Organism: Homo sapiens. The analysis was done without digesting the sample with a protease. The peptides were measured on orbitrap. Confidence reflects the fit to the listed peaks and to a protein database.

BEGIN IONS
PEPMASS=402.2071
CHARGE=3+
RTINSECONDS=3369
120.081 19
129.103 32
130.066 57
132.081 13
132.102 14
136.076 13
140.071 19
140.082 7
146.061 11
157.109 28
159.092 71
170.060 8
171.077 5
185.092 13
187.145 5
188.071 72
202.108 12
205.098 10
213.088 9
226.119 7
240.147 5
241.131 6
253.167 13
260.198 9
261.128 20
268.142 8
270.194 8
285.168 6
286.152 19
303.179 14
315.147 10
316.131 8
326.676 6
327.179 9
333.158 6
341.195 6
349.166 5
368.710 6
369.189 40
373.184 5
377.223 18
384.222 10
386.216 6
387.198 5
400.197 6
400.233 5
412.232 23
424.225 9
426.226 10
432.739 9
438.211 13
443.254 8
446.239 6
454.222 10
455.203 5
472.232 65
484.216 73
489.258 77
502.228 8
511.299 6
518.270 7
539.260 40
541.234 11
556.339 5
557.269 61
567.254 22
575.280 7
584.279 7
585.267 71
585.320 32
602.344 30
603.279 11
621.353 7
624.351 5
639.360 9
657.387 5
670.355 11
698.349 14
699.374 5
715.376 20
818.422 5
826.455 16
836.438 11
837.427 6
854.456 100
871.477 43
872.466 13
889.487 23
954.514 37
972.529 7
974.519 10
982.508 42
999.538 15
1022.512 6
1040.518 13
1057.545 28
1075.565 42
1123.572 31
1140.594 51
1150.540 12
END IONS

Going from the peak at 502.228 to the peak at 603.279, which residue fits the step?
The separation is 101.051, consistent with threonine (T) at residue mass 101.048.

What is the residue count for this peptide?
The peptide has 9 residues.

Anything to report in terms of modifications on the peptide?
No, none.

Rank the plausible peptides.
ETRDTLRQW (prob. 99%)

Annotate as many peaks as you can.
immonium W 159.092; y1+ 205.098; b2-H2O+ 213.088; int(LR) 270.194; int(RQ) 285.168; y2-H2O+ 315.147; y2-NH3+ 316.131; y2+ 333.158; b3-H2O+ 369.189; int(TRD) 373.184; b3+ 387.198; y3-NH3+ 472.232; b4-H2O+ 484.216; y3+ 489.258; b4+ 502.228; a5+ 575.280; b5-H2O+ 585.267; y4-NH3+ 585.320; y4+ 602.344; b5+ 603.279; b6-H2O+ 698.349; y6+ 818.422; b7-H2O+ 854.456; b7+ 872.466; y7+ 974.519; b8-H2O+ 982.508; y8-H2O+ 1057.545; y8+ 1075.565

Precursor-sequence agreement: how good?
The calculated value is m/z 402.2072, and the resulting error is -0.1 ppm.

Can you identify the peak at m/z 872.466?
What appears at m/z 872.466 is b7+, namely the first 7 residues (ETRDTLR), charge 1+.

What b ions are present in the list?
b3, b4, b5 and b7.